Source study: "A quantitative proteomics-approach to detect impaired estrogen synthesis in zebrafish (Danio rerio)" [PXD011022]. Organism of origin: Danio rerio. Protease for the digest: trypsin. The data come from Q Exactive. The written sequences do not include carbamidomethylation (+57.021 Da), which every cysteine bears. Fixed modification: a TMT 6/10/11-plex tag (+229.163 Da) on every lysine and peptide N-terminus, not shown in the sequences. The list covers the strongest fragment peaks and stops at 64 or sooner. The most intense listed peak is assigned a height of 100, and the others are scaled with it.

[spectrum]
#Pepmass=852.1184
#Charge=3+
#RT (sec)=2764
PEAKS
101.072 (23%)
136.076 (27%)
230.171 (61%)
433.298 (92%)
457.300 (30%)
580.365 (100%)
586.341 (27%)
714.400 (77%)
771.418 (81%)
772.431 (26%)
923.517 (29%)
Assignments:
433.30 y2 +GK
580.37 y3 +F
923.52 y6 +SQQ
457.30 b3 +AGV
586.34 b4 +E
714.40 b5 +Q
771.42 b6 +G
101.07 Imm-Q
136.08 Imm-Y
230.17 intact tag
Putative peptide: AGVEQGPTTGYLVESQQFGK
Estimated confidence: 90%
Close rivals: none
Chemical formula: C108[13C]8H182N26[15N]2O36
Calculated mass: 2553.3481 Da
Mass error: -5.7 ppm
Matched intensity: 95%
Backbone bonds with an ion: 7 of 19
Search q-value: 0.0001
Taxon: Danio rerio